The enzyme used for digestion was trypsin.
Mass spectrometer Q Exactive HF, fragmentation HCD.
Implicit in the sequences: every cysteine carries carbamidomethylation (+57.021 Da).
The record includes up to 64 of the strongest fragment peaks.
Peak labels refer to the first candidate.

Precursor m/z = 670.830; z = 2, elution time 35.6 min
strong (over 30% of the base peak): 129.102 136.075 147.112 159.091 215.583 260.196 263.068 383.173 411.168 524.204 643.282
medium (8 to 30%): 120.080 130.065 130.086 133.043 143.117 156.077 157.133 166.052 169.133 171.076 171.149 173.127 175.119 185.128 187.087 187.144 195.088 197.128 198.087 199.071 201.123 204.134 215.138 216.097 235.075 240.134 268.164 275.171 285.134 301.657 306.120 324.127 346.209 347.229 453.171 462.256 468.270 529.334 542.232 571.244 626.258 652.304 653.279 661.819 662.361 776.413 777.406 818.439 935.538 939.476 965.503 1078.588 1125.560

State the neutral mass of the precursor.
The neutral mass is 1339.645 Da, from (m/z − 1.00728) × 2.

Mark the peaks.
147.112 = y1 +K | 347.229 = y3 +TV | 462.256 = y4 +D | 776.413 = y7 +NSI | 939.476 = y8 +Y | 1125.560 = y9 +W | 216.097 = b2 +QS | 129.102 = y1-H2O | 130.086 = y1-NH3 | 198.087 = b2-H2O | 199.071 = b2-NH3 | 661.819 = prec-H2O++ | 136.075 = Y immonium | 159.091 = W immonium

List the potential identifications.
QSWYNSIDTVK
Conf.: 99%

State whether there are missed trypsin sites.
No missed sites.

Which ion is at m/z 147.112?
Peak at m/z 147.112, assigned y1: the last residue (K), charge 1+.